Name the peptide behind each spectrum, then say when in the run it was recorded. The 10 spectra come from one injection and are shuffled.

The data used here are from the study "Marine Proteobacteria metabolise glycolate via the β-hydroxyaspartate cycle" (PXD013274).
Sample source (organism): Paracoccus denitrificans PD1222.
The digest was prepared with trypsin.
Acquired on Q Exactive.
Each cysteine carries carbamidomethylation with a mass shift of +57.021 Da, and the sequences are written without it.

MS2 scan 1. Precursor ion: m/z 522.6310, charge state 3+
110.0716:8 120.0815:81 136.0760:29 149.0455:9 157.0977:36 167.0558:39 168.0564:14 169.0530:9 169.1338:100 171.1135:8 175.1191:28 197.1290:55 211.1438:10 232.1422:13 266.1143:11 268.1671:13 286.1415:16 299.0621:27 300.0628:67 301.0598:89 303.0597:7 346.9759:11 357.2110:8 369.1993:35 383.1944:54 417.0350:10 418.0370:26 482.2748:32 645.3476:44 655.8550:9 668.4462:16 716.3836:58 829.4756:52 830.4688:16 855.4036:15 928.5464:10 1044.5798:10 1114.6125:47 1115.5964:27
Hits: {"VGVPVADVLAYLHGR": "very strong"}
Peaks accounted for: 110.0716 (imm H) | 136.0760 (imm Y) | 157.0977 (b2) | 175.1191 (y1) | 232.1422 (y2) | 268.1671 (PVA internal) | 286.1415 (VAD internal) | 369.1993 (y3) | 383.1944 (PVAD internal) | 482.2748 (y4) | 645.3476 (y5) | 655.8550 (y12^2) | 716.3836 (y6) | 829.4756 (y7) | 928.5464 (y8) | 1114.6125 (y10)
tR = 106.7 min

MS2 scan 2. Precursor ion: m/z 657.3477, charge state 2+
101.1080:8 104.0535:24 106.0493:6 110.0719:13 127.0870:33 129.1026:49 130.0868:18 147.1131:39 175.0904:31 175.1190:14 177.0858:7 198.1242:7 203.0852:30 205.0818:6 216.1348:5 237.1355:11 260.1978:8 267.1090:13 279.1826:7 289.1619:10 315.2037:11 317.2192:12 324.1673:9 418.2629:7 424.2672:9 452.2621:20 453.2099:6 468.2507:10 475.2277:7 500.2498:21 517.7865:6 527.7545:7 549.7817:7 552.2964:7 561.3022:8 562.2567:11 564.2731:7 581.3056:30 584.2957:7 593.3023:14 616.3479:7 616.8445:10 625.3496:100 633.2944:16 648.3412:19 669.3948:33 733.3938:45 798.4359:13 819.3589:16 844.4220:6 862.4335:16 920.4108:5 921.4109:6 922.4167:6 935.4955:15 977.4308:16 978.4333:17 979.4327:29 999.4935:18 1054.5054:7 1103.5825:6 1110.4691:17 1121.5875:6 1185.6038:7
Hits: {"KSVHEPM(+15.99)ATGLK": "very strong"}
Peaks accounted for: 101.1080 (a1) | 104.0535 (imm M) | 110.0719 (imm H) | 129.1026 (y1-H2O) | 130.0868 (y1-NH3) | 147.1131 (y1) | 198.1242 (b2-H2O) | 216.1348 (b2) | 260.1978 (y2) | 315.2037 (b3) | 317.2192 (y3) | 324.1673 (SVH internal) | 418.2629 (y4) | 424.2672 (a4) | 452.2621 (b4) | 453.2099 (SVHE internal) | 468.2507 (y9-CH4SO^2) | 500.2498 (y9^2) | 517.7865 (y10-CH4SO^2) | 527.7545 (b10^2) | 549.7817 (y10^2) | 561.3022 (y11-CH4SO^2) | 564.2731 (b5-NH3) | 581.3056 (b5) | 584.2957 (b11^2) | 593.3023 (y11^2) | 625.3496 (parent-CH4SO^2) | 648.3412 (parent-H2O^2) | 669.3948 (y7-CH4SO) | 733.3938 (y7) | 798.4359 (y8-CH4SO) | 844.4220 (y8-H2O) | 862.4335 (y8) | 935.4955 (y9-CH4SO) | 999.4935 (y9) | 1054.5054 (b10) | 1103.5825 (b11-CH4SO) | 1185.6038 (y11)
tR = 16.4 min

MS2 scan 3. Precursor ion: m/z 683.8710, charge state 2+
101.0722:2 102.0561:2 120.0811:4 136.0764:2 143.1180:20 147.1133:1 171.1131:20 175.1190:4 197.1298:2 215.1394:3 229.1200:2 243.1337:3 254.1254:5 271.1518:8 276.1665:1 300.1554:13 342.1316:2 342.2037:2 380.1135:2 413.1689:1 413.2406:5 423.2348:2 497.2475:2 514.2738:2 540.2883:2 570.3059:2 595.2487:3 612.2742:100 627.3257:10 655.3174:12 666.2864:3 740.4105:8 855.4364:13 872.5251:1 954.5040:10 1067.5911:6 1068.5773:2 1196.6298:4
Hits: {"AVELVDLGFFTR": "very strong"}
Peaks accounted for: 102.0561 (imm E) | 120.0811 (imm F) | 143.1180 (a2) | 171.1131 (b2) | 175.1190 (y1) | 215.1394 (EL-CO internal) | 229.1200 (VE internal) | 243.1337 (EL internal) | 276.1665 (y2) | 300.1554 (b3) | 342.2037 (VEL internal) | 413.2406 (b4) | 423.2348 (y3) | 570.3059 (y4) | 855.4364 (y7) | 954.5040 (y8) | 1067.5911 (y9) | 1196.6298 (y10)
tR = 113.8 min

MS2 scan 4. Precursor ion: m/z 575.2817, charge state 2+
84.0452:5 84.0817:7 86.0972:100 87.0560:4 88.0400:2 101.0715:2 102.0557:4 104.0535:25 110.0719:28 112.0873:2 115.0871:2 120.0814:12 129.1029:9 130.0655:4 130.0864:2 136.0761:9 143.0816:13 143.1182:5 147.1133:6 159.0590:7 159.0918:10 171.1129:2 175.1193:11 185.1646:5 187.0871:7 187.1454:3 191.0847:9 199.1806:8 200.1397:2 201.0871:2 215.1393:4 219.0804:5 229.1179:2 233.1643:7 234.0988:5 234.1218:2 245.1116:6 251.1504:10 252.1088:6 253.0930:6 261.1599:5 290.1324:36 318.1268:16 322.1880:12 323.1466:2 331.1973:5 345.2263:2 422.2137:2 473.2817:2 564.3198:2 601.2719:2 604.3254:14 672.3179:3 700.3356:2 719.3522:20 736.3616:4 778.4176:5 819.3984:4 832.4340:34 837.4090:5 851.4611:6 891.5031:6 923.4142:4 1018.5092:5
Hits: {"MWLDMQGIR": "very strong"}
Peaks accounted for: 84.0452 (imm Q-NH3) | 86.0972 (imm L/I) | 88.0400 (imm D) | 101.0715 (imm Q) | 104.0535 (imm M) | 112.0873 (imm R-NH3) | 143.1182 (GI-CO internal) | 159.0918 (imm W) | 171.1129 (GI internal) | 175.1193 (y1) | 229.1179 (LD internal) | 290.1324 (a2) | 318.1268 (b2) | 345.2263 (y3) | 473.2817 (y4) | 604.3254 (y5) | 719.3522 (y6) | 832.4340 (y7) | 1018.5092 (y8)
tR = 82.5 min

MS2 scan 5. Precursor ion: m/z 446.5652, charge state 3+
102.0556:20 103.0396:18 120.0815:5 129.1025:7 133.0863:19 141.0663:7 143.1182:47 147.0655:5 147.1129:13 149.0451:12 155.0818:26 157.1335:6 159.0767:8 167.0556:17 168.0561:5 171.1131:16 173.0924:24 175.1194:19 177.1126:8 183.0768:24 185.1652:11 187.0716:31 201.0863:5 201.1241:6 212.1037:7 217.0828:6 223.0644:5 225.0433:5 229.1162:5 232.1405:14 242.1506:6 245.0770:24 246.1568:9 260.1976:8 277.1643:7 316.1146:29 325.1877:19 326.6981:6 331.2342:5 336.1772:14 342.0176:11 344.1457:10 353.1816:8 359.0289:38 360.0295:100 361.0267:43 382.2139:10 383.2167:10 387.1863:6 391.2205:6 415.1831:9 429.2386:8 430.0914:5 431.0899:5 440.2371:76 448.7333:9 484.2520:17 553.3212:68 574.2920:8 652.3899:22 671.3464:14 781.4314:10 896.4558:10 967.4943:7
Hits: {"EAGLADEVIGHAR": "very strong"}
Peaks accounted for: 102.0556 (a1) | 173.0924 (a2) | 175.1194 (y1) | 183.0768 (b2-H2O) | 201.0863 (b2) | 242.1506 (AGL internal) | 246.1568 (y2) | 277.1643 (y5^2) | 316.1146 (ADE internal) | 326.6981 (y6^2) | 344.1457 (DEV internal) | 353.1816 (b4-H2O) | 382.2139 (y7-H2O^2) | 383.2167 (y3) | 391.2205 (y7^2) | 415.1831 (ADEV internal) | 440.2371 (y4) | 448.7333 (y8^2) | 484.2520 (y9^2) | 553.3212 (y5) | 652.3899 (y6) | 781.4314 (y7) | 896.4558 (y8) | 967.4943 (y9)
tR = 46.9 min

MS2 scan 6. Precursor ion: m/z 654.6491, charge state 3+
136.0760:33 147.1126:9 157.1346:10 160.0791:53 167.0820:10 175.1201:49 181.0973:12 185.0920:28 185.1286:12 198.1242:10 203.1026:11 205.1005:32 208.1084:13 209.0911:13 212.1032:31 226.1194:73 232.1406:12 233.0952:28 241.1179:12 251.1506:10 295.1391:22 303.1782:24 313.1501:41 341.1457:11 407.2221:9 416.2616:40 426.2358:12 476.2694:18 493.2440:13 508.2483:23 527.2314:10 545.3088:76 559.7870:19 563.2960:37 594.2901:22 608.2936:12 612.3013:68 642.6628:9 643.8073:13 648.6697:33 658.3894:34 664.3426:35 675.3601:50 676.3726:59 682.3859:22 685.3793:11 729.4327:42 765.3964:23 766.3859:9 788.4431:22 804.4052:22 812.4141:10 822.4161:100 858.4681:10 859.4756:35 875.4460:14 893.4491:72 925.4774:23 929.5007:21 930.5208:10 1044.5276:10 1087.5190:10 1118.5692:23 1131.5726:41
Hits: {"MTPNTIADPQAGTTSGIMR": "strong"}
Peaks accounted for: 175.1201 (y1) | 205.1005 (a2) | 233.0952 (b2) | 295.1391 (TPN-H2O internal) | 313.1501 (TPN internal) | 341.1457 (DPQ internal) | 426.2358 (PNTI internal) | 476.2694 (y4) | 527.2314 (b5-H2O) | 559.7870 (y11^2) | 563.2960 (y5) | 608.2936 (y12-H2O^2) | 612.3013 (PNTIAD internal) | 643.8073 (y13-H2O^2) | 664.3426 (y6) | 765.3964 (y7) | 804.4052 (y8-H2O) | 822.4161 (y8) | 875.4460 (y9-H2O) | 893.4491 (y9) | 1118.5692 (y11)
Another precursor seems to contribute: QPINGIAHSDAEAIEIAGR, 3+, precursor 654.67. Ions: 226.1194 (b2) | 232.1406 (y2) | 303.1782 (y3) | 416.2616 (y4) | 545.3088 (y5) | 658.3894 (y6) | 729.4327 (y7) | 858.4681 (y8) | 1131.5726 (y11)
tR = 56.6 min

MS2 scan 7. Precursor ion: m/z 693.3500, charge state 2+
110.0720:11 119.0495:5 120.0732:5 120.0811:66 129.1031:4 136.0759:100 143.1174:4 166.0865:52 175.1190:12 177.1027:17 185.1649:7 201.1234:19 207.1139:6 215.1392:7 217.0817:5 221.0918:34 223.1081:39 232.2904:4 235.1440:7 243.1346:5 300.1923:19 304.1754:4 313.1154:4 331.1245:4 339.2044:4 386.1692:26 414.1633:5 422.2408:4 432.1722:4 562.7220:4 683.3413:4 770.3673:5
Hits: {"TDNTLGVSLVYGF": "very strong"}
Peaks accounted for: 120.0811 (imm F) | 136.0759 (imm Y) | 166.0865 (y1) | 201.1234 (SL internal) | 215.1392 (TL internal) | 217.0817 (b2) | 221.0918 (YG internal) | 223.1081 (y2) | 300.1923 (VSL internal) | 313.1154 (b3-H2O) | 331.1245 (b3) | 386.1692 (y3) | 414.1633 (b4-H2O) | 432.1722 (b4) | 683.3413 (b7-H2O) | 770.3673 (b8-H2O)
tR = 117.1 min

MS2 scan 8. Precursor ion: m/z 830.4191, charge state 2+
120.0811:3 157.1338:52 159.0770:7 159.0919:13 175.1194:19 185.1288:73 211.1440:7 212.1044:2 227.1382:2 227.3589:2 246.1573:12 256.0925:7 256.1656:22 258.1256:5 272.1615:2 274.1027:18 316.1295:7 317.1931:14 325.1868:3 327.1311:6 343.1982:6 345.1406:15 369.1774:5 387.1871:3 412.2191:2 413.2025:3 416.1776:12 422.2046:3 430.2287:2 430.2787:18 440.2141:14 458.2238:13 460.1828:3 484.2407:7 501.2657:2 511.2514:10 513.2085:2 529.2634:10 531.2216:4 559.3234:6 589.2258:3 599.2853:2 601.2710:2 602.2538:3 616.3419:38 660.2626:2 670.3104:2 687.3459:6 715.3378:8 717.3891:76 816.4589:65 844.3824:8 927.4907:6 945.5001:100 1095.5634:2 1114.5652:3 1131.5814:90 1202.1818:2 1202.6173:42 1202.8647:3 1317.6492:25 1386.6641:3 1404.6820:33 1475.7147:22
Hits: {"ALASDAWEVTGELAAR": "very strong"}
Peaks accounted for: 157.1338 (a2) | 159.0770 (AS internal) | 159.0919 (imm W) | 175.1194 (y1) | 185.1288 (b2) | 246.1573 (y2) | 256.0925 (ASD-H2O internal) | 256.1656 (b3) | 258.1256 (AW internal) | 272.1615 (LAS internal) | 274.1027 (ASD internal) | 316.1295 (WE internal) | 317.1931 (y3) | 325.1868 (b4-H2O) | 343.1982 (b4) | 345.1406 (ASDA internal) | 387.1871 (LASD internal) | 430.2287 (a5) | 430.2787 (y4) | 440.2141 (b5-H2O) | 458.2238 (b5) | 460.1828 (SDAW internal) | 501.2657 (a6) | 511.2514 (b6-H2O) | 529.2634 (b6) | 559.3234 (y5) | 616.3419 (y6) | 687.3459 (a7) | 715.3378 (b7) | 717.3891 (y7) | 816.4589 (y8) | 844.3824 (b8) | 927.4907 (y9-H2O) | 945.5001 (y9) | 1114.5652 (y10-NH3) | 1131.5814 (y10) | 1202.6173 (y11) | 1317.6492 (y12) | 1386.6641 (y13-H2O) | 1404.6820 (y13) | 1475.7147 (y14)
tR = 85.2 min

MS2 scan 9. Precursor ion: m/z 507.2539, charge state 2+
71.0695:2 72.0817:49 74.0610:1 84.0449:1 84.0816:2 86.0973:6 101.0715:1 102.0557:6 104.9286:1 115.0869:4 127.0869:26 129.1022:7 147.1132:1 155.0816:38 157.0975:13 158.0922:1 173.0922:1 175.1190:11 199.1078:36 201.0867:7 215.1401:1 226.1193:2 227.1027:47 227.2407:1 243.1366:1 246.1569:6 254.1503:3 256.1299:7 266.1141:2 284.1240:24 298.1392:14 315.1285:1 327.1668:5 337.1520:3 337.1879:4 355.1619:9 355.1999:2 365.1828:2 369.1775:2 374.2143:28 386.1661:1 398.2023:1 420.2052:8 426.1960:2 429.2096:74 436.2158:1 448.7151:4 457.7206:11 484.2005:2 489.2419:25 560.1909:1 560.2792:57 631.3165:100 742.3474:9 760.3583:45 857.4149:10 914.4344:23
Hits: {"VGPEAADQAR": "very strong"}
Peaks accounted for: 72.0817 (imm V) | 84.0449 (imm E-H2O) | 101.0715 (imm Q) | 102.0557 (imm E) | 127.0869 (GP-CO internal) | 129.1022 (a2) | 155.0816 (GP internal) | 157.0975 (b2) | 158.0922 (y1-NH3) | 173.0922 (EA-CO internal) | 175.1190 (y1) | 199.1078 (PE-CO internal) | 201.0867 (EA internal) | 227.1027 (PE internal) | 246.1569 (y2) | 254.1503 (b3) | 266.1141 (GPE-H2O internal) | 284.1240 (GPE internal) | 298.1392 (PEA internal) | 315.1285 (ADQ internal) | 355.1619 (GPEA internal) | 365.1828 (b4-H2O) | 369.1775 (PEAA internal) | 374.2143 (y3) | 386.1661 (AADQ internal) | 420.2052 (y8-H2O^2) | 429.2096 (y8^2) | 436.2158 (b5-H2O) | 448.7151 (y9-H2O^2) | 457.7206 (y9^2) | 484.2005 (PEAAD internal) | 489.2419 (y4) | 560.2792 (y5) | 631.3165 (y6) | 742.3474 (y7-H2O) | 760.3583 (y7) | 857.4149 (y8) | 914.4344 (y9)
tR = 13.1 min

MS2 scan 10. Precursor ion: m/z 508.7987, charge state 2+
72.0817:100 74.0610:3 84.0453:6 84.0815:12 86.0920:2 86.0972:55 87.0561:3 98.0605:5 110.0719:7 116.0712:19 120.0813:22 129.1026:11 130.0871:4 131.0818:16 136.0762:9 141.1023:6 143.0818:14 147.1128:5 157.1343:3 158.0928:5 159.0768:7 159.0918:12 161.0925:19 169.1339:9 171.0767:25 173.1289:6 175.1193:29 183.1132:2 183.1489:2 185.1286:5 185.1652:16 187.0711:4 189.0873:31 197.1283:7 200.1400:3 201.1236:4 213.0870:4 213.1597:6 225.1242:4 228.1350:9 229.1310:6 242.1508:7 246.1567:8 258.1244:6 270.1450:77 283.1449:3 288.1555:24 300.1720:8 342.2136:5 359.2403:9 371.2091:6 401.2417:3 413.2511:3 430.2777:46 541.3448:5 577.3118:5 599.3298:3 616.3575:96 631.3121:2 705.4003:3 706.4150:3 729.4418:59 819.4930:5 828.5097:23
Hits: {"STVLWALAR": "very strong"}
Peaks accounted for: 72.0817 (imm V) | 74.0610 (imm T) | 86.0972 (imm L/I) | 157.1343 (AL-CO internal) | 158.0928 (y1-NH3) | 159.0918 (imm W) | 161.0925 (a2) | 171.0767 (b2-H2O) | 173.1289 (TV-CO internal) | 175.1193 (y1) | 183.1132 (TV-H2O internal) | 185.1286 (AL internal) | 185.1652 (VL-CO internal) | 189.0873 (b2) | 201.1236 (TV internal) | 213.1597 (VL internal) | 229.1310 (y2-NH3) | 246.1567 (y2) | 258.1244 (WA internal) | 270.1450 (b3-H2O) | 288.1555 (b3) | 300.1720 (y5-NH3^2) | 342.2136 (y3-NH3) | 359.2403 (y3) | 371.2091 (LWA internal) | 401.2417 (b4) | 413.2511 (y4-NH3) | 430.2777 (y4) | 599.3298 (y5-NH3) | 616.3575 (y5) | 729.4418 (y6) | 828.5097 (y7)
tR = 79.7 min